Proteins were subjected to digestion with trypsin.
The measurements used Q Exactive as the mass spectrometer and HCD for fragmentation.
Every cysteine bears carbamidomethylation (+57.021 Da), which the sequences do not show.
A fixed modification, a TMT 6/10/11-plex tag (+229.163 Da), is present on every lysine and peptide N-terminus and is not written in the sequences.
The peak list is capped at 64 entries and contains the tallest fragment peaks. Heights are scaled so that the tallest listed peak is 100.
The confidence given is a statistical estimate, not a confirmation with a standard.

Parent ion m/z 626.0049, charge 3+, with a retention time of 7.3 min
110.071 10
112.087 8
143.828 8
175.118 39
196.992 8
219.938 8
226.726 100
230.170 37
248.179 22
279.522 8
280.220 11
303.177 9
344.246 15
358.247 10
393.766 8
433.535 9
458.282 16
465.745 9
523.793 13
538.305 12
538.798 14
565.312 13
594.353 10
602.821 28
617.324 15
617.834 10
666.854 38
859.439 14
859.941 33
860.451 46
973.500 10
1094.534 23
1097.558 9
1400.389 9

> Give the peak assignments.
112.087 = imm(R-NH3), 175.118 = y1, 230.170 = tag ion, 303.177 = y2, 358.247 = b2++, 393.766 = b3++, 458.282 = b4++, 538.305 = b5++, 538.798 = b5++ 13C, 602.821 = b6++, 666.854 = b7++

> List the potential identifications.
KQAECEQLQQR
Match confidence: 99%